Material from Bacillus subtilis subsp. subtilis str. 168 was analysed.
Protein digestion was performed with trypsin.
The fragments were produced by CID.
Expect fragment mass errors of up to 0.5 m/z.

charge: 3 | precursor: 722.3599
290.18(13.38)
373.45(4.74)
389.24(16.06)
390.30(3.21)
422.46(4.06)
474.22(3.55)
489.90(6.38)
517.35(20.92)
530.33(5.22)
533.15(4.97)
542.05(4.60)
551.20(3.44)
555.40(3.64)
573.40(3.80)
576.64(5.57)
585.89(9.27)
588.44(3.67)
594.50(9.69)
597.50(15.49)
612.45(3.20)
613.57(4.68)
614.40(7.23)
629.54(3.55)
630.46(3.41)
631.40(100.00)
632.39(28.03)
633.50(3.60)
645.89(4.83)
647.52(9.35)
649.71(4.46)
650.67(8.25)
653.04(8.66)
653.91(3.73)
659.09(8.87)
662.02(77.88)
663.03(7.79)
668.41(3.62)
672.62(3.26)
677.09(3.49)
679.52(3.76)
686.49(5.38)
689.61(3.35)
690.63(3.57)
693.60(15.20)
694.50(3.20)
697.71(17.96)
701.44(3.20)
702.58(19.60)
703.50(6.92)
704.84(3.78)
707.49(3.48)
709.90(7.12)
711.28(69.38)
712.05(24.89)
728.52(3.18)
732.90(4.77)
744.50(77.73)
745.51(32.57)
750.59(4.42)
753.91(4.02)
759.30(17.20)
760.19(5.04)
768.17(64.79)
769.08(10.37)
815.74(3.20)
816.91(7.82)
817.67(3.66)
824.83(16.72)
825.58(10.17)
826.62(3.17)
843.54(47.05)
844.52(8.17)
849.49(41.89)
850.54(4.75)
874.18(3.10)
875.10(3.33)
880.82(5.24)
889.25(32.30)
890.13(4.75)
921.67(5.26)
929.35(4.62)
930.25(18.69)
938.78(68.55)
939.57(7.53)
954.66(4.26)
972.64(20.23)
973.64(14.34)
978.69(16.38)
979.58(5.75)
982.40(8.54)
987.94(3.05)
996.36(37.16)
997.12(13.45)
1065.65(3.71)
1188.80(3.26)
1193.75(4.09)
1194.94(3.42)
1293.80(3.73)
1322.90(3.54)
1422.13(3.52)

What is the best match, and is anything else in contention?
1) AMAKQYGVESQEVLNQVDR | almost certain, 99%

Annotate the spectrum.
290.18 [y2+] | 389.24 [y3+] | 517.35 [y4+] | 631.40 [y5+] | 744.50 [y6+] | 843.54 [y7+] | 972.64 [y8+] | 594.50 [y10++] | 659.09 [y11++] | 982.40 [y17++] | 530.33 [b5+] | 849.49 [b8+] | 978.69 [b9+] | 489.90 [b9++] | 1065.65 [b10+] | 1193.75 [b11+] | 597.50 [b11++] | 662.02 [b12++] | 711.28 [b13++] | 768.17 [b14++] | 824.83 [b15++] | 889.25 [b16++] | 938.78 [b17++] | 996.36 [b18++] | 614.40 [y5-NH3+] | 954.66 [y8-H2O+] | 653.04 [b12-H2O++] | 702.58 [b13-H2O++] | 390.30 [y3+ isotope] | 632.39 [y5+ isotope] | 745.51 [y6+ isotope] | 844.52 [y7+ isotope] | 850.54 [b8+ isotope] | 973.64 [y8+ isotope] | 979.58 [b9+ isotope] | 1194.94 [b11+ isotope]